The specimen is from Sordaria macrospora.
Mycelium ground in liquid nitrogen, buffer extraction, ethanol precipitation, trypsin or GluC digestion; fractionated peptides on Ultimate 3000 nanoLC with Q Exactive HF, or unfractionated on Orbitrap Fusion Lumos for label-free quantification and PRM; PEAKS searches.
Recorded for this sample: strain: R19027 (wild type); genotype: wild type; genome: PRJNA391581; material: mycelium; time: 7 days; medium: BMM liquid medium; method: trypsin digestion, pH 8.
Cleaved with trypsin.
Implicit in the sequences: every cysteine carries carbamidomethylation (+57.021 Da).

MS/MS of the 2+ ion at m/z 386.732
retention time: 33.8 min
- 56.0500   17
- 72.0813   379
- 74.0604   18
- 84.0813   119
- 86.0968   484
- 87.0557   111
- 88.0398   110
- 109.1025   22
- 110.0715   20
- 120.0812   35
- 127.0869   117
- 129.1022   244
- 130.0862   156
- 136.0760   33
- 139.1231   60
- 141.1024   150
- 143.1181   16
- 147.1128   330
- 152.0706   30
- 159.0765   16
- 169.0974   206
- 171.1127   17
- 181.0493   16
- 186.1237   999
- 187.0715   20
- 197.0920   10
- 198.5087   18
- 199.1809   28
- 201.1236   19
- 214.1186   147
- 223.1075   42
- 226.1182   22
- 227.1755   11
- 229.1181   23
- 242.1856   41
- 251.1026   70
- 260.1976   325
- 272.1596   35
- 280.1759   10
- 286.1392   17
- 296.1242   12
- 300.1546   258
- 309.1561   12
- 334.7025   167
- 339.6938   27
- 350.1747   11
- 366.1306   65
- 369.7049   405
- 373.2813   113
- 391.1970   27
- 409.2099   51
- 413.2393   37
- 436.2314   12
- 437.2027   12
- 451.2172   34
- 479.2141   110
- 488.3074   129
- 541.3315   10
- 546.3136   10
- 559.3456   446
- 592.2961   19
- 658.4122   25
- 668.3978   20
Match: NVADILK
Match confidence: 0.99
Modifications: none; Chemical formula: C34H61N9O11; Theoretical neutral mass: 771.4491 Da; Matched intensity: 71%; Bonds covered: 6 of 6; From protein: Metallo-beta-lactamase domain-containing protein (SMACR_07719, A0A8S8ZB48); Protein's organism: Sordaria macrospora; Order not fixed by the main ion series: none
Assigned peaks: 72.0813 [imm. V] | 84.0813 [imm. K-NH3] | 86.0968 [imm. L/I] | 87.0557 [a_1] | 88.0398 [imm. D] | 129.1022 [y_1-H2O] | 130.0862 [y_1-NH3] | 143.1181 [internal VA-CO] | 147.1128 [y_1] | 159.0765 [internal AD-CO] | 171.1127 [internal VA] | 186.1237 [a_2] | 187.0715 [internal AD] | 197.0920 [b_2-NH3] | 199.1809 [internal IL-CO] | 201.1236 [internal DI-CO] | 214.1186 [b_2] | 227.1755 [internal IL] | 229.1181 [internal DI] | 242.1856 [y_2-H2O] | 260.1976 [y_2] | 280.1759 [y_5++] | 286.1392 [internal VAD] | 300.1546 [internal ADI] | 373.2813 [y_3] | 413.2393 [internal ADIL] | 488.3074 [y_4] | 541.3315 [y_5-H2O] | 559.3456 [y_5] | 658.4122 [y_6]